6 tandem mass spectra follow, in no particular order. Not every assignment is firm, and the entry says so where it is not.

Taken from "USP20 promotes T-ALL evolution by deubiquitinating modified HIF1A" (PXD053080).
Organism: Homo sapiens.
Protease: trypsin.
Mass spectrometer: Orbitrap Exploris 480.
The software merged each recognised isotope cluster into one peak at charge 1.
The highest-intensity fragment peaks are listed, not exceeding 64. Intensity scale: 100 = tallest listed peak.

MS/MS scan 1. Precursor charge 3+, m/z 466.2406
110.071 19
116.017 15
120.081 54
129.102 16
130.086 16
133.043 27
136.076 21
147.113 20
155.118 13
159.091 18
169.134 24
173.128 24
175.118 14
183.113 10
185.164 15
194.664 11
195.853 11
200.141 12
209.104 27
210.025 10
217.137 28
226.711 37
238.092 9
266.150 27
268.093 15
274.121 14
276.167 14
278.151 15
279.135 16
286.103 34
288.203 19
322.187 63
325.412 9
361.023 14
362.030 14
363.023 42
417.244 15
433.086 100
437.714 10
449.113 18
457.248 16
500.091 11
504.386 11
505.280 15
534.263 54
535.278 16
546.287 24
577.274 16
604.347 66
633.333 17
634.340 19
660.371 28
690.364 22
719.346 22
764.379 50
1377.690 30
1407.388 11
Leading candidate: AHLPDVC[+57.0215]VNLMK - confident, 99%
Intensity explained: 32%; Source protein: DNA-dependent protein kinase catalytic subunit (PRKDC, P78527); Taxon: Homo sapiens
Fragment matches:
110.071,Imm-H
129.102,y1-H2O
130.086,y1-NH3
133.043,Imm-C(cam)
147.113,y1
209.104,b2
278.151,y2
322.187,b3
437.714,b8-H2O++
505.280,y4
534.263,b5
604.347,y5
633.333,b6
764.379,y6

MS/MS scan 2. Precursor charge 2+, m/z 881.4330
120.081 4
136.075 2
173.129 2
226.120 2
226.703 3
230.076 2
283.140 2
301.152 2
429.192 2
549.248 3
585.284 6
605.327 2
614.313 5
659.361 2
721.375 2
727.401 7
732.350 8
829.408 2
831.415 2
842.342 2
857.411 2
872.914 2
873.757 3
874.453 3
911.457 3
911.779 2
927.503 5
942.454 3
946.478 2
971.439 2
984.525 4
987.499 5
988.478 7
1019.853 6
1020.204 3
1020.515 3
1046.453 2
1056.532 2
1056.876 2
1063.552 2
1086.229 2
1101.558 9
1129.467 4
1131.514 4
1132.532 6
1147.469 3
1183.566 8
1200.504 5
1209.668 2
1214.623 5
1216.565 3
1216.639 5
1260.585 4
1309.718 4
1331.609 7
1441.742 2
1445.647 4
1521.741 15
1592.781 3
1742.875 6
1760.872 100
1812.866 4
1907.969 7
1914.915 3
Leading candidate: not identified

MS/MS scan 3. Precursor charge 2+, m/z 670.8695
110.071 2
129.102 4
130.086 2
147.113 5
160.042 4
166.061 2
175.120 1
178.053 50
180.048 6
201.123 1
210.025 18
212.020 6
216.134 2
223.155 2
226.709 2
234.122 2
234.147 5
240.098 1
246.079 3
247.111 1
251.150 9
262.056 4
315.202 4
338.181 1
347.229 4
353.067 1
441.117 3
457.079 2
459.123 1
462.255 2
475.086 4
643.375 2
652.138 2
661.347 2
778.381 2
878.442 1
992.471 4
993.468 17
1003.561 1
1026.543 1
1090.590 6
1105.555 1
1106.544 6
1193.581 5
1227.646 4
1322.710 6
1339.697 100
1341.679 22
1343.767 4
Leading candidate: LHSAIYQNVPAK - likely, 80%
Fragment matches:
110.071,Imm-H
129.102,y1-H2O
130.086,y1-NH3
147.113,y1
201.123,y2-NH3
223.155,a2
251.150,b2
315.202,y3
338.181,b3
1003.561,y9
1026.543,b9
1090.590,y10
1227.646,y11

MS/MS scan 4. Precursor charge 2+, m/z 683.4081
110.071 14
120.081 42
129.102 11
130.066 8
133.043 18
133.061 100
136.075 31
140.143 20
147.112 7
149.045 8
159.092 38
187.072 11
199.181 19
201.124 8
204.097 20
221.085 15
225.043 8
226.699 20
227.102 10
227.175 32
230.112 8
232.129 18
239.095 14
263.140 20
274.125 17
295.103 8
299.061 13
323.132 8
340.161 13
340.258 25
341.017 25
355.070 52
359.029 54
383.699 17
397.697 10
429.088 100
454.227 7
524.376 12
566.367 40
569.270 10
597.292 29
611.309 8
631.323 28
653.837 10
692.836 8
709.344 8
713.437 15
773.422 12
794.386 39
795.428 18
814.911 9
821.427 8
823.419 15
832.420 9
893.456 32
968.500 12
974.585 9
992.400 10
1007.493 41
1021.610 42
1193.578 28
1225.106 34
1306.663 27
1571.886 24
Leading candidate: LIILASGGPQALVN - likely, 75%
Fragment matches:
133.061,y1
199.181,a2
227.175,b2
232.129,y2
340.258,b3
524.376,b5
1021.610,b11

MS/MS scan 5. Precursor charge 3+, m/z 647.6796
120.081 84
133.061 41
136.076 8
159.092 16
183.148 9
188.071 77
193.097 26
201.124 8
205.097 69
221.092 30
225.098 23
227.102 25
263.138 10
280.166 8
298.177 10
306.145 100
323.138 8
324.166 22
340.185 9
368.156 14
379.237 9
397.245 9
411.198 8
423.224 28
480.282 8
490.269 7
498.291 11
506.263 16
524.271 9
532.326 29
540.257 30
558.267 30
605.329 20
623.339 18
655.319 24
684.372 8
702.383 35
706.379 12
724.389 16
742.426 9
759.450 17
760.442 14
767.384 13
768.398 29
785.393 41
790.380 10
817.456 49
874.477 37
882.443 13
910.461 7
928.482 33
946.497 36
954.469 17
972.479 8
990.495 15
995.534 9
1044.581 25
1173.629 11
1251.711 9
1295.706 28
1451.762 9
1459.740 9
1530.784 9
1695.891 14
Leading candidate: INSHVSFPLEGLDLRPF - probable, 90%
Intensity explained: 28%; Source protein: Ubiquitin carboxyl-terminal hydrolase 20 (USP20, Q9Y2K6); Taxon: Homo sapiens
Fragment matches:
120.081,Imm-F
263.138,y2
324.166,SHV internal
340.185,PLE internal
411.198,SHVS internal
532.326,y4
742.426,y6-H2O
760.442,y6
767.384,b7-H2O
785.393,b7
817.456,y7
882.443,b8
928.482,y8-H2O
946.497,y8
995.534,b9
1695.891,y15-H2O

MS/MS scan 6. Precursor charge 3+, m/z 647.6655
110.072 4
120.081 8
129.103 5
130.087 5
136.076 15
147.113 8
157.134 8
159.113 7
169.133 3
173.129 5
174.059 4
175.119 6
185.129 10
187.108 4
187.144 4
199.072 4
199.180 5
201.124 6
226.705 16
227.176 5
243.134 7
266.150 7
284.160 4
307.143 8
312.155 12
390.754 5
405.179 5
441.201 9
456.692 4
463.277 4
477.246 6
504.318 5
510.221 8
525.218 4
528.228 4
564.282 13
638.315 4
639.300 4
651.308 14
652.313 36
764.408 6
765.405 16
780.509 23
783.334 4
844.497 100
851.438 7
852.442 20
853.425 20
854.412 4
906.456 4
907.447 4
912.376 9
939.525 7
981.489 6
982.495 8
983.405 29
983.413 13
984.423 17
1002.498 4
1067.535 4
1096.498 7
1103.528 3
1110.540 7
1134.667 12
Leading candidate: LGHGSSEDEAIPM[+15.9949]LVAGLK via the M+1 peak - likely, 80%
Fragment matches:
110.072,Imm-H
129.103,y1-H2O
130.087,y1-NH3
147.113,y1
159.113,y3++
456.692,b9++
783.334,b8
844.497,y8
912.376,b9
983.405,b10
1096.498,b11